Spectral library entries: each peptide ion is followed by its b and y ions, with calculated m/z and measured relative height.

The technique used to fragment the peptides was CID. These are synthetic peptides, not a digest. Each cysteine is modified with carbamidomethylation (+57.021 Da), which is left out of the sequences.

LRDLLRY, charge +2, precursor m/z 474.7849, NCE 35
182.081,230 (y1)
270.192,230 (b2)
338.182,77 (y2)
384.248,999 (b6++)
385.219,692 (b3)
418.243,154 (y6++)
451.266,154 (y3)
498.303,230 (b4)
564.350,692 (y4)
611.388,615 (b5)
679.377,768 (y5)

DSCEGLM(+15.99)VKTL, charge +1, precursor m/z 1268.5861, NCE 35
460.313,50 (y4)
492.139,20 (b4)
549.161,20 (b5)
607.348,150 (y5)
662.245,160 (b6)
720.432,40 (y6)
777.454,190 (y7)
809.280,320 (b7)
906.496,60 (y8)
908.349,579 (b8)
1036.444,90 (b9)
1066.527,110 (y9)
1137.491,829 (b10)
1153.559,999 (y10)

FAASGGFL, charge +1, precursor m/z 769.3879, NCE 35
279.170,39 (y2)
290.150,26 (b3)
377.182,65 (b4)
393.213,26 (y4)
434.203,78 (b5)
480.245,311 (y5)
491.225,208 (b6)
551.282,363 (y6)
622.320,52 (y7)
638.293,999 (b7)

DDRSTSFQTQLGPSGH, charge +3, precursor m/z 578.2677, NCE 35
213.098,10 (y2)
284.148,10 (y6++)
288.125,20 (b5++)
348.177,20 (y7++)
387.162,20 (b3)
397.183,240 (y4)
398.701,90 (y8++)
405.175,20 (b7++)
454.204,809 (y5)
462.730,40 (y9++)
469.204,60 (b8++)
474.194,10 (b4)
519.728,80 (b9++)
536.265,40 (y10++)
567.289,490 (y6)
583.757,100 (b10++)
630.304,10 (y12++)
640.299,999 (b11++)
662.274,50 (b6)
668.810,360 (b12++)
673.820,20 (y13++)
695.347,80 (y7)
717.336,20 (b13++)
751.871,10 (y14++)
760.852,20 (b14++)
789.363,20 (b15++)
796.395,90 (y8)
809.342,70 (b7)
924.453,10 (y9)
937.401,80 (b8)
1038.449,10 (b9)
1166.507,10 (b10)

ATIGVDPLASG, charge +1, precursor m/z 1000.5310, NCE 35
442.266,30 (b5)
444.245,569 (y5)
557.293,100 (b6)
559.272,190 (y6)
654.346,40 (b7)
658.341,20 (y7)
715.362,180 (y8)
767.430,420 (b8)
828.446,230 (y9)
838.467,999 (b9)
925.499,599 (b10)

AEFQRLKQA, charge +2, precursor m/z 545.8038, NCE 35
201.087,200 (b2)
218.114,140 (y2)
346.208,70 (y3)
348.155,10 (b3)
372.230,10 (y6++)
437.251,90 (b7++)
445.764,649 (y7++)
459.293,40 (y4)
501.280,999 (b8++)
510.285,190 (y8++)
615.394,90 (y5)
632.315,100 (b5)
743.452,90 (y6)
745.399,170 (b6)
873.494,739 (b7)
890.521,150 (y7)

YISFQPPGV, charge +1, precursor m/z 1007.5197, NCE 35
369.213,999 (y4)
497.272,70 (y5)
639.314,110 (b5)
644.340,20 (y6)
731.372,70 (y7)
736.366,110 (b6)
833.419,20 (b7)
890.441,120 (b8)